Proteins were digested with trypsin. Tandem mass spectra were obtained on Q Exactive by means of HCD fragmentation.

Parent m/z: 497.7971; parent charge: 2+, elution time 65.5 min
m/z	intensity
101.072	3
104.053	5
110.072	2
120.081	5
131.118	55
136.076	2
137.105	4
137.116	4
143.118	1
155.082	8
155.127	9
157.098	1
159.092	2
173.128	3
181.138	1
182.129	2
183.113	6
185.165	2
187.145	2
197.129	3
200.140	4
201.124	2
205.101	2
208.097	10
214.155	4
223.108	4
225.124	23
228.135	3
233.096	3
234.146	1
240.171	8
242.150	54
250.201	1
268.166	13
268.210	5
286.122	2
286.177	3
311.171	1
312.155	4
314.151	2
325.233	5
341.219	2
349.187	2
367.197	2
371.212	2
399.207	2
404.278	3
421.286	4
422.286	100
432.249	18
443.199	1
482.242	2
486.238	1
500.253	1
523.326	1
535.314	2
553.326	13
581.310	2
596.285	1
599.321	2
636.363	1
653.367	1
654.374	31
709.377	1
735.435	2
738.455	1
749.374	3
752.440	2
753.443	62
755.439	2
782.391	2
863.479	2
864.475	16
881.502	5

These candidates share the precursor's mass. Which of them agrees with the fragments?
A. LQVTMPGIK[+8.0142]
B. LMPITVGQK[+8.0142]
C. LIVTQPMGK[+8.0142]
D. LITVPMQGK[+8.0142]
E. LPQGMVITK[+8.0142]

Option A.

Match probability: 99%
Matched peaks:
- immonium Q, 101.072
- immonium M, 104.053
- y1-H2O, 137.116
- int. PG, 155.082
- y1, 155.127
- int. VT-CO, 173.128
- int. VT-H2O, 183.113
- int. QV-CO, 200.140
- int. VT, 201.124
- int. TM-CO, 205.101
- a2, 214.155
- b2-NH3, 225.124
- int. QV, 228.135
- int. TM, 233.096
- b2, 242.150
- y2-H2O, 250.201
- int. PGI, 268.166
- y2, 268.210
- int. MPG, 286.122
- y3, 325.233
- b3, 341.219
- int. MPGI, 399.207
- y4-H2O, 404.278
- y4, 422.286
- y8-H2O++, 432.249
- y5, 553.326
- y6-H2O, 636.363
- y6, 654.374
- b7-H2O, 709.377
- y7-H2O, 735.435
- y7, 753.443
- y8-NH3, 864.475
- y8, 881.502